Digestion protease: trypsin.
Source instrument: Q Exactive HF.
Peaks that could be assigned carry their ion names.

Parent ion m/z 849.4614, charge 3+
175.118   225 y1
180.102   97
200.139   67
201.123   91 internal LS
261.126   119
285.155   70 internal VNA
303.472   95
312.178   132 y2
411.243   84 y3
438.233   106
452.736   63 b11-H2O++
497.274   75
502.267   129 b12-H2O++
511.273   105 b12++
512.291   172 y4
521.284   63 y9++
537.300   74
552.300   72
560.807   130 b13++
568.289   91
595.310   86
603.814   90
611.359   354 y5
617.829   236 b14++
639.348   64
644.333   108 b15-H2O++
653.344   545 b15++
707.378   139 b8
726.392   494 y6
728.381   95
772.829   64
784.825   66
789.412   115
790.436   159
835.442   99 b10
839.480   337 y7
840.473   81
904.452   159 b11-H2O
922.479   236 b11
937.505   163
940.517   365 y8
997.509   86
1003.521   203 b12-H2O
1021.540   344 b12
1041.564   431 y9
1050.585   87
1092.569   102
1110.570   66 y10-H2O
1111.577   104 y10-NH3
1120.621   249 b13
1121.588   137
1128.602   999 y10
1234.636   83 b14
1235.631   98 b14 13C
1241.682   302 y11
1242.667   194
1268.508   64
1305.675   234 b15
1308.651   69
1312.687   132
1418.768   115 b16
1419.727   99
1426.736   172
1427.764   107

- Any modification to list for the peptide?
  No, there is none to report.

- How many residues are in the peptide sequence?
  Number of residues: 26.

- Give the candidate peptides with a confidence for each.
  VSGGLHGVGASVVNALSTTLDVTVHR (confidence 99%)

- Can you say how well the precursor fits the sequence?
  Expected m/z 849.4610; deviation +0.4 ppm.